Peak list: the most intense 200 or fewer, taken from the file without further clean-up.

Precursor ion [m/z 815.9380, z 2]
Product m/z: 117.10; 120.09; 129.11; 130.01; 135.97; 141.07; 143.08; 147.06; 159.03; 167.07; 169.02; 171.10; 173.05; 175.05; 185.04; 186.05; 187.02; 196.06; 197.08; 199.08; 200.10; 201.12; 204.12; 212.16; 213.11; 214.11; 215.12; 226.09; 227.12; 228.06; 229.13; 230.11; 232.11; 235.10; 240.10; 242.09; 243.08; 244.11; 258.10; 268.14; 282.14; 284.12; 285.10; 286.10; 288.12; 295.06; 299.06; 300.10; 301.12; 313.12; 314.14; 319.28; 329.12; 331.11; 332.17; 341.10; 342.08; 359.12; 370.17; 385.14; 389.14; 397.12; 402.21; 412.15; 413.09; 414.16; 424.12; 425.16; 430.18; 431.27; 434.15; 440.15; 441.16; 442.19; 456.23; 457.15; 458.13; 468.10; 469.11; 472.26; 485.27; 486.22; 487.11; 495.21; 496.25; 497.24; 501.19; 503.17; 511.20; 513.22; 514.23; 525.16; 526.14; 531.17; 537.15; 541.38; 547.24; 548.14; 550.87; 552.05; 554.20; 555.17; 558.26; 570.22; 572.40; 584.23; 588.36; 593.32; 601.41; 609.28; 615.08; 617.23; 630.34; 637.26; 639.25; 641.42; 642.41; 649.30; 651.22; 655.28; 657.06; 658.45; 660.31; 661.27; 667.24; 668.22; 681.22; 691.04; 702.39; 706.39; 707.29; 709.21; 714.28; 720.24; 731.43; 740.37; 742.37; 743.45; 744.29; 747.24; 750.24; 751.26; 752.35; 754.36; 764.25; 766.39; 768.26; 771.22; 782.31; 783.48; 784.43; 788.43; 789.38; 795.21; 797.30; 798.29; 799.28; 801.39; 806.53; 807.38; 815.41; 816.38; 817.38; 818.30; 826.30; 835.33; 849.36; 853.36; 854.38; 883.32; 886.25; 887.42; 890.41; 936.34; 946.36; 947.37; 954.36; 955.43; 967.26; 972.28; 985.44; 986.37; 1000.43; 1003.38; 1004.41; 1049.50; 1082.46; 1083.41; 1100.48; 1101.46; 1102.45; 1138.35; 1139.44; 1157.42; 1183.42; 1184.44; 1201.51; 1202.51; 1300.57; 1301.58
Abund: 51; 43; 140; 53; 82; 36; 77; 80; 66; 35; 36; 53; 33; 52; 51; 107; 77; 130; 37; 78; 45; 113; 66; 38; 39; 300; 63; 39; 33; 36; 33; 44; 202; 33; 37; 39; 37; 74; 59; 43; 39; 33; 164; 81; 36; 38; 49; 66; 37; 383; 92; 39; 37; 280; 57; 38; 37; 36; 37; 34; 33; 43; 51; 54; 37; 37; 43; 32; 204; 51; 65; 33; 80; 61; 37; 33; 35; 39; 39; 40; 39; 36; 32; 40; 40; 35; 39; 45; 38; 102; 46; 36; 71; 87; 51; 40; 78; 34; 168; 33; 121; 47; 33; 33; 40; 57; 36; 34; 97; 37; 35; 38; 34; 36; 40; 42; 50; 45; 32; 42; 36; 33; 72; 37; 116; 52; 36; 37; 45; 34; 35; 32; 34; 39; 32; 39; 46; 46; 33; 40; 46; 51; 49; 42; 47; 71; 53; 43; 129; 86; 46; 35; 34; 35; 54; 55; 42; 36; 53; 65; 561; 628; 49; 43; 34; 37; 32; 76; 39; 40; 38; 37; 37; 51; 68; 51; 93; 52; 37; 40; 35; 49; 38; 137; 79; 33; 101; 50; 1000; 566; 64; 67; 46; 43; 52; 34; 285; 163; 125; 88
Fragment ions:
1100.48 → y(11)
1101.46 → y(11) iso1
313.12 → b(3)-H2O
214.11 → b(2)-H2O
1201.51 → y(12)
331.11 → b(3)
430.18 → b(4)
232.11 → b(2)
550.87 → y(11) 2+
1202.51 → y(12) iso1
1003.38 → y(10)
1300.57 → y(13)
667.24 → b(7)-H2O
513.22 → b(5)-H2O
1082.46 → y(11)-H2O
601.41 → y(12) 2+
954.36 → b(10)-NH3
1301.58 → y(13) iso1
531.17 → b(5)
147.06 → y(1)
1004.41 → y(10) iso1
547.24 → y(5)
660.31 → y(6)
434.15 → y(4)
412.15 → b(4)-H2O
668.22 → b(7)-H2O iso1
955.43 → b(10)-NH3 iso1
431.27 → b(4) iso1
742.37 → b(8)
514.23 → b(5)-H2O iso1
503.17 → a(5)
661.27 → y(6) iso1
985.44 → y(10)-H2O
788.43 → y(7)
548.14 → y(5) iso1
Proposed peptides:
1. (cam)-SSVVTPGGTQIIDATK (more likely than not)
Precursor neutral mass: 1629.861 Da

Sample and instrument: The sample was sourced from Exaiptasia diaphana. The sample: material: host tissue fraction (symbionts removed). The enzyme used for digestion was trypsin. Run on Orbitrap Fusion Lumos, fragmented with HCD. Expect fragment mass errors of up to 0.5 m/z.